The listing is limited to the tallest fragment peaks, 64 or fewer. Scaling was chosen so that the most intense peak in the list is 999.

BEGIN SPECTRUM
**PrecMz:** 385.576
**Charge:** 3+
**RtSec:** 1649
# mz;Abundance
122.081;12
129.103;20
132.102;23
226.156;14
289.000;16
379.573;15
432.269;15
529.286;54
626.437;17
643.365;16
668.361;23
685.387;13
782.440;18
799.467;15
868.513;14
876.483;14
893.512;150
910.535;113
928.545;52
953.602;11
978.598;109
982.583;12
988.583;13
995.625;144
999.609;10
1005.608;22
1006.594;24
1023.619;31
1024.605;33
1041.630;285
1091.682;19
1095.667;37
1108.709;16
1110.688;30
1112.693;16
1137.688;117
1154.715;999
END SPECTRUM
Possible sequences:
#1 RRTDRPKIL (prob. 99%)
Formula: C49H91N19O13 | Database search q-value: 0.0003 | Source protein: Transcription factor Gibbin (AHDC1, Q5TGY3) | Protein positions: 385-393 | Precursor neutral mass: 1153.706 Da | Residues whose order the peaks leave open: R1-D4
Annotated peaks:
y1 132.102
y5 626.437
b4 529.286
b5 685.387
b6 782.440
b7 910.535
b8 1023.619
b5-17 668.361
b7-17 893.512
b8-18 1005.608
b8-17 1006.594
a8 995.625
prec-18^3 379.573
prec 1154.715

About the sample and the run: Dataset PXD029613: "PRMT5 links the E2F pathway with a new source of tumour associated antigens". Organism: Homo sapiens. HLA class I complexes immunoprecipitated with W6/32 antibody, eluted with acetic acid, peptides separated on ProSwift RP-1S into two pooled fractions (even/odd), label-free, Orbitrap Fusion Lumos. Protease treatment was omitted before the peptides were measured. The instrument was Orbitrap Fusion Lumos.